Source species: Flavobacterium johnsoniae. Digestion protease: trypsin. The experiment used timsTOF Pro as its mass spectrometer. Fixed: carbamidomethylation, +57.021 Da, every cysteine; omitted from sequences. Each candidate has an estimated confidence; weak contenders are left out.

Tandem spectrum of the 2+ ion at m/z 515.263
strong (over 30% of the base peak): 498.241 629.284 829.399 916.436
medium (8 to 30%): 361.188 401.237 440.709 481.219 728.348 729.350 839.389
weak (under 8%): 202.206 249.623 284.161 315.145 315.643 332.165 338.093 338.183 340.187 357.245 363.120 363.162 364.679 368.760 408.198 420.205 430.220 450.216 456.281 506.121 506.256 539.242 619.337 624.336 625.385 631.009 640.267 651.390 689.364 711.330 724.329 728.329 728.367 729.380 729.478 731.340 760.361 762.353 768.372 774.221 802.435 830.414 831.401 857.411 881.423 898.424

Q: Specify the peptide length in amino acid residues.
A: It contains 9 residues.

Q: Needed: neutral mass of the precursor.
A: 1028.511 Da = 2 × (m/z − 1.00728).

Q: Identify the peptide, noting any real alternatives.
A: LSTVMHADR, probability 99%

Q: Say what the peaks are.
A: y5 629.284, y7 829.399, y4 498.241, y8 916.436, y3 361.188, y4-NH3 481.219, b4 401.237, y6 728.348, b3-H2O 284.161, y5++ 315.145, prec-H2O++ 506.256, y6++ 364.679, y4++ 249.623, y8-H2O 898.424, int TVM 332.165, y6-NH3 711.330

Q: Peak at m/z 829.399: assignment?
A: You are looking at y7 at m/z 829.399, which corresponds to the last 7 residues (TVMHADR), charge 1+.